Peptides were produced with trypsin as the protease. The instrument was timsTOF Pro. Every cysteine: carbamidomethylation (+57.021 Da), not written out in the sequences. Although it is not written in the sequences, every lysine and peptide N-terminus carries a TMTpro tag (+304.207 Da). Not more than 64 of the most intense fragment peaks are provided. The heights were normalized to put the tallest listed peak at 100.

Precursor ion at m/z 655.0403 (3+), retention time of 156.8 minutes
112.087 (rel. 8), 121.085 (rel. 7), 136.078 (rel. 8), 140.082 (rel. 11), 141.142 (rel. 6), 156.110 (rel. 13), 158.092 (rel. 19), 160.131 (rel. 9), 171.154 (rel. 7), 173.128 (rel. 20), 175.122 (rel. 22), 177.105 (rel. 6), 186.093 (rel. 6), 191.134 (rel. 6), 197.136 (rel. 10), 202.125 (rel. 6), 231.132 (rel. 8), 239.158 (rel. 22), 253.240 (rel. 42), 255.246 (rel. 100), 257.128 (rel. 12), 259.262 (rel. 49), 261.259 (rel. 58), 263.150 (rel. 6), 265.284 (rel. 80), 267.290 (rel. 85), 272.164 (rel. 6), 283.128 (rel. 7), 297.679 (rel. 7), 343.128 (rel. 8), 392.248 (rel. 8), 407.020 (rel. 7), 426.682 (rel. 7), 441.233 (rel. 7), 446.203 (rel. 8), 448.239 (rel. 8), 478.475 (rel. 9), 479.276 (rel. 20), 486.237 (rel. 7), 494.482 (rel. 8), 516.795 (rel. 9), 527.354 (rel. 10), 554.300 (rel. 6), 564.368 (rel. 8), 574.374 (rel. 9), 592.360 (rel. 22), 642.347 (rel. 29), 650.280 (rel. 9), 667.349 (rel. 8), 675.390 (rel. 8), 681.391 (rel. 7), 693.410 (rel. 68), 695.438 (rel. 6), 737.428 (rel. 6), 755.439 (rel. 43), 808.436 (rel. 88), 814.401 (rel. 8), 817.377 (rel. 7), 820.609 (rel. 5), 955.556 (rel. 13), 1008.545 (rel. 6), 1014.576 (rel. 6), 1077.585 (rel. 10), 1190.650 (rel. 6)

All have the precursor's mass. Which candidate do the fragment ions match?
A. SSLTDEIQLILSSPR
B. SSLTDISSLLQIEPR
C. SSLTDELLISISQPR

B

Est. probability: 0.99
Interpreted peaks:
808.436	b5
693.410	b4
755.439	y6
642.347	y5
175.122	y1
592.360	b3
479.276	b2
158.092	y1-17
955.556	y8
1077.585	b8-18
392.248	b1
675.390	b4-18
112.087	imm R-17
564.368	a3
1008.545	b7
737.428	y6-18
1190.650	b9-18